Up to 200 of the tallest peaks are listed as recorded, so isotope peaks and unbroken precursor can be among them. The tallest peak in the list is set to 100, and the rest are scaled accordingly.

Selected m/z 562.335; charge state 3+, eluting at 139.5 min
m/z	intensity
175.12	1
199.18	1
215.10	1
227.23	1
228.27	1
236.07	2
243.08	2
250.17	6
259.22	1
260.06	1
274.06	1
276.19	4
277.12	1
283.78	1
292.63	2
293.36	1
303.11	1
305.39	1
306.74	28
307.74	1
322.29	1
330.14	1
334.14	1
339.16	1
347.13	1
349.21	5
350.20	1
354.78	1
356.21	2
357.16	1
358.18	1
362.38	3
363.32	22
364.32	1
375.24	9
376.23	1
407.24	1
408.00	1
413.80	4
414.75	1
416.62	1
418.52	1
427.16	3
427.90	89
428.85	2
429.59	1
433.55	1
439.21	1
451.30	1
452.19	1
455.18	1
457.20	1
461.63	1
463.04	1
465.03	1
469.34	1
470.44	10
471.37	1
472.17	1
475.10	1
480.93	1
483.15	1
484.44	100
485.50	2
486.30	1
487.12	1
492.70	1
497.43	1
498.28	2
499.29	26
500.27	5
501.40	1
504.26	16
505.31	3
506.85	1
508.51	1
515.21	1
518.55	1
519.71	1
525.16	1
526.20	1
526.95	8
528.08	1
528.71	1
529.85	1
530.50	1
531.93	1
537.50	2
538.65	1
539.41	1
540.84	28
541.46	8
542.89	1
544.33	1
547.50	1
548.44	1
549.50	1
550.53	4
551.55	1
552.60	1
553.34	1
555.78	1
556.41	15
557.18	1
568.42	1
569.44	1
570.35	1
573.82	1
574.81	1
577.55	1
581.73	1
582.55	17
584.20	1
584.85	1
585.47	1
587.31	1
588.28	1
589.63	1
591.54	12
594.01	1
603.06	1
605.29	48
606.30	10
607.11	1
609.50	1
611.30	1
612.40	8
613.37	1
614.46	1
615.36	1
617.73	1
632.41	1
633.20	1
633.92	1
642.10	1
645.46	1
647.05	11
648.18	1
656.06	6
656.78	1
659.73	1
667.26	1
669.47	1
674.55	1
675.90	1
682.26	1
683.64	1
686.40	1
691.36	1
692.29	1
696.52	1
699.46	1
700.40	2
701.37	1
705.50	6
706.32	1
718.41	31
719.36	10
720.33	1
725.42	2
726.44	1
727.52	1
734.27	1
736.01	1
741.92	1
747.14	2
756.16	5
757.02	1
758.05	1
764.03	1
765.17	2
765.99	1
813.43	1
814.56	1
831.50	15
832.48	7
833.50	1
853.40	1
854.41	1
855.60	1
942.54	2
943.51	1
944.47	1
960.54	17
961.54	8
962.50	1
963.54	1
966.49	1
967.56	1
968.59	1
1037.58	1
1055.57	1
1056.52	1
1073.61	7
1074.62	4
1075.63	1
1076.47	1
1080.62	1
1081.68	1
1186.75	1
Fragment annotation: b2²⁺ (250.17), y2 (276.19), b3²⁺ (306.74), b1 (362.38), b4²⁺ (363.32), y3 (375.24), y3 13C (376.23), b5²⁺ (427.90), b6²⁺ (484.44), b2 (499.29), b2 13C (500.27), y4 (504.26), y4 13C (505.31), y9²⁺ (537.50), b7²⁺ (540.84), prec-H2O³⁺ (556.41), b8-H2O²⁺ (582.55), b8²⁺ (591.54), y5 (605.29), y5 13C (606.30), b3 (612.40), b3 13C (613.37), b9-H2O²⁺ (647.05), b9²⁺ (656.06), b10²⁺ (705.50), y6 (718.41), y6 13C (719.36), b11²⁺ (756.16), y7 (831.50), y7 13C (832.48), y8-H2O (942.54), y8-H2O 13C (943.51), y8 (960.54), y8 13C (961.54), y9 (1073.61), y9 13C (1074.62)
Likeliest peptide: (+304.21)-GHILELLTEVTR (0.99)
Calculated mass: 1683.9844 Da; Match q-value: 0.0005; Protein match: Caspase-14 (CASP14, P31944)

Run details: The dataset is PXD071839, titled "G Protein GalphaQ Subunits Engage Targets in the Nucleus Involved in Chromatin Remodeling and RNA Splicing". Biological source: Homo sapiens. Recorded for this sample: strain: HEK293A; material: cells; extract: streptavidin pulldown of biotinylated proteins; multiplexed conditions: Galphaq(Q209L)-TurboID, Galphaq(wild type)-TurboID, TurboID-CaaX control. Digestion: trypsin. These are CID spectra acquired on Orbitrap Fusion. Expect fragment mass errors of up to 0.5 m/z.